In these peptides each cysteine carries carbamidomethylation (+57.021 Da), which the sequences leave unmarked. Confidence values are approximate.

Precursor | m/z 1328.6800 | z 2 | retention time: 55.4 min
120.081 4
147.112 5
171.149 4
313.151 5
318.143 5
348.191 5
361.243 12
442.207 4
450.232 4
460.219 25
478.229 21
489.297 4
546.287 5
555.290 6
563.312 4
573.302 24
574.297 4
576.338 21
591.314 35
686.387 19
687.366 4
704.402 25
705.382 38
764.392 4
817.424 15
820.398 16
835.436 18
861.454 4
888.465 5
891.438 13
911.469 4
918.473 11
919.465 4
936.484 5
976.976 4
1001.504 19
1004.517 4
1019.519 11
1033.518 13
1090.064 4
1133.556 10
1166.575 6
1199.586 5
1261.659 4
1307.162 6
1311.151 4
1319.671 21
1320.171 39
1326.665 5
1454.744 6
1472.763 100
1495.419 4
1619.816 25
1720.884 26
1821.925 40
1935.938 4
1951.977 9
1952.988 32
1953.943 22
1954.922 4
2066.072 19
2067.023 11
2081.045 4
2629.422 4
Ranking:
1) AATSFILMTTFPNKELADESQTLK, probability 99%
Mods: none
Chemical formula: C118H190N28O39S
Theoretical neutral mass: 2655.3466 Da
Intensity explained: 84%
Protein: NSFL1 cofactor p47 (NSFL1C, Q9UNZ2)
Position in protein: 333-356
Taxon: Homo sapiens
Precursor neutral mass: 2655.345 Da
Interpreted peaks: F immonium at 120.081; y1 at 147.112; b4-H2O at 313.151; int SFI at 348.191; y3 at 361.243; a5 at 450.232; b5-H2O at 460.219; b5 at 478.229; y4 at 489.297; b6-H2O at 573.302; y5 at 576.338; b6 at 591.314; b7-H2O at 686.387; y6-H2O at 687.366; b7 at 704.402; y6 at 705.382; b8-H2O at 817.424; y7 at 820.398; b8 at 835.436; y8 at 891.438; y16(2+) at 911.469; b9-H2O at 918.473; b9 at 936.484; y17(2+) at 976.976; y9 at 1004.517; b10-H2O at 1019.519; y18(2+) at 1033.518; y19(2+) at 1090.064; y10 at 1133.556; b11-H2O at 1166.575; y11 at 1261.659; p-H2O(2+) at 1319.671; p-NH3(2+) at 1320.171; y13-H2O at 1454.744; y13 at 1472.763; y14 at 1619.816; y15 at 1720.884; y16 at 1821.925; y17-NH3 at 1935.938; b18 at 1951.977; y17 at 1952.988; y18 at 2066.072; b19 at 2081.045

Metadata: The analysed material came from Homo sapiens. These are HCD spectra.